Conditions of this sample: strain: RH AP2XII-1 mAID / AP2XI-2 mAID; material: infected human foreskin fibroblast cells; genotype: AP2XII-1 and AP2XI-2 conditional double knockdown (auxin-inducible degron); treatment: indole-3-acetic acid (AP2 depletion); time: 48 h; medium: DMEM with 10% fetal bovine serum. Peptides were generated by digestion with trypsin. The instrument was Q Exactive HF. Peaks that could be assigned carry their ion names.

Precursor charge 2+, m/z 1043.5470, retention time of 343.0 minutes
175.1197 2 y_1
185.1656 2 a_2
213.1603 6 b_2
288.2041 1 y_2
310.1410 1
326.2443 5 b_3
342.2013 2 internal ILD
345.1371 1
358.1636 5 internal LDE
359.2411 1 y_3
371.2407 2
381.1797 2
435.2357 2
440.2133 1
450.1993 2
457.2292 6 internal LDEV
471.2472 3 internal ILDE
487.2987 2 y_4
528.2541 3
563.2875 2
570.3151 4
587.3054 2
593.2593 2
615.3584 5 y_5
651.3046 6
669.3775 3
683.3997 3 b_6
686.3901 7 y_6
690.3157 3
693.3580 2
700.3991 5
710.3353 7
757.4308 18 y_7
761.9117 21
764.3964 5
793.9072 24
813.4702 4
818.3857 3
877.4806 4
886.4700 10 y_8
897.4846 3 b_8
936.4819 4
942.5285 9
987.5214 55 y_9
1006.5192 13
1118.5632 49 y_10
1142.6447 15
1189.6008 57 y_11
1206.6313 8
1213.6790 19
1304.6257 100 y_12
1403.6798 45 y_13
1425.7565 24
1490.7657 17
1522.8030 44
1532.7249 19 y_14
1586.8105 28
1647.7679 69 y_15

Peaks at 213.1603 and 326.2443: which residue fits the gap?
The residue mass of leucine or isoleucine (L/I) is 113.0841, which matches the gap of 113.0840.

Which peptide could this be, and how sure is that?
#1 IVILDEVDAMTEAAQQALR (0.99)
Another precursor seems to contribute: ISQEFTQQFFGNLPPDASLEILTDM(ox)LR [z=3] - 435.24: y_3, 764.40: y_6, 877.48: y_7, 1006.52: y_8, 1586.81: y_14